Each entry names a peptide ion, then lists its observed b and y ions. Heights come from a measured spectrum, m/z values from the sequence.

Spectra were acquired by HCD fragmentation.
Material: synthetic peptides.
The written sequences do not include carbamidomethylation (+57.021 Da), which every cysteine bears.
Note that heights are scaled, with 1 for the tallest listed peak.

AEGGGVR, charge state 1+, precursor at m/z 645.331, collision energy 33
175.119[0.480] "y(1)"
201.087[0.040] "b(2)"
274.187[0.030] "y(2)"
331.209[0.050] "y(3)"
372.151[0.120] "b(5)"
388.230[0.030] "y(4)"
445.252[1.000] "y(5)"
471.220[0.130] "b(6)"

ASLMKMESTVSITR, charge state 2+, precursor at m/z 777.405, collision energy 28
159.076[0.020] "b(2)"
175.119[0.080] "y(1)"
272.160[0.370] "b(3)"
276.167[0.060] "y(2)"
389.251[0.030] "y(3)"
403.201[0.170] "b(4)"
476.283[0.120] "y(4)"
531.296[0.060] "b(5)"
575.351[0.070] "y(5)"
576.308[0.350] "y(10)++"
641.828[0.260] "y(11)++"
662.336[0.210] "b(6)"
676.399[0.100] "y(6)"
698.370[0.190] "y(12)++"
741.886[0.100] "y(13)++"
763.431[0.330] "y(7)"
791.379[0.130] "b(7)"
878.411[0.020] "b(8)"
892.473[0.510] "y(8)"
979.459[0.020] "b(9)"
1023.514[1.000] "y(9)"
1078.527[0.020] "b(10)"
1151.609[0.440] "y(10)"
1282.649[0.150] "y(11)"

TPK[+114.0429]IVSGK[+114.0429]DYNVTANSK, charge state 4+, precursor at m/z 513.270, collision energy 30
147.113[0.060] "y(1)"
199.108[0.060] "b(2)"
221.126[0.010] "b(3)++"
234.145[0.120] "y(2)"
260.640[0.050] "y(5)++"
277.668[0.010] "b(4)++"
327.203[0.030] "b(5)++"
348.188[0.150] "y(3)"
370.719[0.020] "b(6)++"
419.225[0.390] "y(4)"
441.246[0.150] "b(3)"
520.273[1.000] "y(5)"
554.330[0.260] "b(4)"
568.297[0.020] "b(14)+++"
577.812[0.030] "b(9)++"
606.311[0.020] "b(15)+++"
619.341[0.210] "y(6)"
627.310[0.060] "y(10)++"
650.341[0.040] "y(16)+++"
653.398[0.130] "b(5)"
655.820[0.060] "y(11)++"
659.344[0.070] "b(10)++"
699.336[0.160] "y(12)++"
716.365[0.140] "b(11)++"
733.384[0.090] "y(7)"
740.430[0.040] "b(6)"
765.899[0.020] "b(12)++"
896.447[0.060] "y(8)"
1011.474[0.080] "y(9)"

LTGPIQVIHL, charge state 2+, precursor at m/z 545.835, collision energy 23
215.139[0.400] "b(2)"
269.161[0.120] "y(2)"
272.160[0.020] "b(3)"
361.732[0.010] "y(6)++"
369.213[0.020] "b(4)"
382.245[0.070] "y(3)"
410.258[0.260] "y(7)++"
438.769[1.000] "y(8)++"
480.287[0.080] "b(9)++"
481.313[0.140] "y(4)"
482.297[0.040] "b(5)"
489.293[0.410] "y(9)++"
609.372[0.190] "y(5)"
610.356[0.070] "b(6)"
709.424[0.030] "b(7)"
722.456[0.060] "y(6)"
819.509[0.170] "y(7)"
822.508[0.030] "b(8)"
876.530[0.920] "y(8)"
959.567[0.020] "b(9)"
977.578[0.150] "y(9)"

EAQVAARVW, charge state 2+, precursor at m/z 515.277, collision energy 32
201.087[0.050] "b(2)"
205.097[0.280] "y(1)"
301.674[0.030] "y(5)++"
304.166[0.030] "y(2)"
329.146[0.140] "b(3)"
428.214[0.020] "b(4)"
460.267[0.100] "y(3)"
531.304[0.360] "y(4)"
602.341[1.000] "y(5)"
701.409[0.600] "y(6)"
726.389[0.050] "b(7)"
825.458[0.020] "b(8)"
829.468[0.240] "y(7)"
900.505[0.020] "y(8)"